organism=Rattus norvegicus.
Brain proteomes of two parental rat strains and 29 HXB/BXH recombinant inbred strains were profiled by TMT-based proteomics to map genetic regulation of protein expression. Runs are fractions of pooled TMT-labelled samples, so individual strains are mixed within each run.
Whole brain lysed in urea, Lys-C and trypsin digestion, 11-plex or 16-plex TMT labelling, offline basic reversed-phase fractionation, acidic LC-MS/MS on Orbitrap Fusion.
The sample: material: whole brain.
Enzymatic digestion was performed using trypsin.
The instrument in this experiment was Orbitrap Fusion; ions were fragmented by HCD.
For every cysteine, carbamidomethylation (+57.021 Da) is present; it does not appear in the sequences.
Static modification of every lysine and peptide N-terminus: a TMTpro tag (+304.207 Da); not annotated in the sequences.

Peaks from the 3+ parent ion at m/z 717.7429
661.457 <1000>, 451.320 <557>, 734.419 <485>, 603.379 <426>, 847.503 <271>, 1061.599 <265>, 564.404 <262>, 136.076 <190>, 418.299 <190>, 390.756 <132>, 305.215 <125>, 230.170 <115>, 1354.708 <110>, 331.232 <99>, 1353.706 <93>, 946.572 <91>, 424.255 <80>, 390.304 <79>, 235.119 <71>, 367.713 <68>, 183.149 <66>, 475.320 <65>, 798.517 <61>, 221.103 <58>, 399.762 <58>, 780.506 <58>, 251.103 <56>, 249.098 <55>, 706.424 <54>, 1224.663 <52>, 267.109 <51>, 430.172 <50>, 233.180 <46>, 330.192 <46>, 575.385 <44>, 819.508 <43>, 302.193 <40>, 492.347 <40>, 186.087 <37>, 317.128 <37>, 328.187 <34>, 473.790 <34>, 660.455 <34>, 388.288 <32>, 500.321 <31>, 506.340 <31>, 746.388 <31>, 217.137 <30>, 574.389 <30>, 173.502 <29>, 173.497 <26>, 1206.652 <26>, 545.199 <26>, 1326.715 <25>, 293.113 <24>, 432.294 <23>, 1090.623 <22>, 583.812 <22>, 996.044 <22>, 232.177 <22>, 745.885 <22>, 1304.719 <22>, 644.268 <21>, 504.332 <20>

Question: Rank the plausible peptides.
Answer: LGQMIVDYEHPLK [secure, 99%]

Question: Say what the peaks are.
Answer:
451.320	y1
564.404	y2
661.457	y3
331.232	y3^2
798.517	y4
399.762	y4^2
1090.623	y6
1304.719	y8
418.299	b1
475.320	b2
603.379	b3
734.419	b4
847.503	b5
946.572	b6
1061.599	b7
1224.663	b8
1353.706	b9
745.885	b10^2
780.506	y4-H2O
1206.652	b8-H2O
390.304	a1
575.385	a3
706.424	a4
819.508	a5
186.087	GQ internal
235.119	HP internal
249.098	EH-H2O internal
267.109	EH internal
293.113	YE internal
317.128	GQM internal
328.187	IVD internal
430.172	YEH internal
545.199	DYEH internal
136.076	imm(Y)
305.215	cleaved tag
746.388	b10^2 M+1
1354.708	b9 M+1

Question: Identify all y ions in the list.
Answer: y1, y2, y3, y4, y6 and y8.

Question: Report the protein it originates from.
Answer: Nck-associated protein 1 (Nckap1, P55161), residues 178 to 190.

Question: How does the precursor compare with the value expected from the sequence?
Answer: Error +0.6 ppm vs. calculated m/z 717.7424.